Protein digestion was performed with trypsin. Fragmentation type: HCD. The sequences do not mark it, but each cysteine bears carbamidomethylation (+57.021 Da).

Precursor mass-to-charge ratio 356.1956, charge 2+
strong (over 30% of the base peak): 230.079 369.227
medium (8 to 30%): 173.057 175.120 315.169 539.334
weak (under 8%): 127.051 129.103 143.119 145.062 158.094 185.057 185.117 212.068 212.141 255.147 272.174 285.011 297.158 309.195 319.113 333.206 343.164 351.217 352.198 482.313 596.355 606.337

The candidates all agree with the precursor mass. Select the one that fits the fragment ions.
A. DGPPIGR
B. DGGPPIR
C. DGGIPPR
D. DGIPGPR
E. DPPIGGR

C.

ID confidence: 99%
Matched peaks: y_1 at 175.12 | y_2 at 272.17 | y_3 at 369.23 | y_4 at 482.31 | y_5 at 539.33 | y_6 at 596.36 | b_2 at 173.06 | b_3 at 230.08 | b_4 at 343.16 | y_1-17 at 158.09 | y_2-17 at 255.15 | y_3-18 at 351.22 | y_3-17 at 352.20 | b_3-18 at 212.07 | a_2 at 145.06 | a_4 at 315.17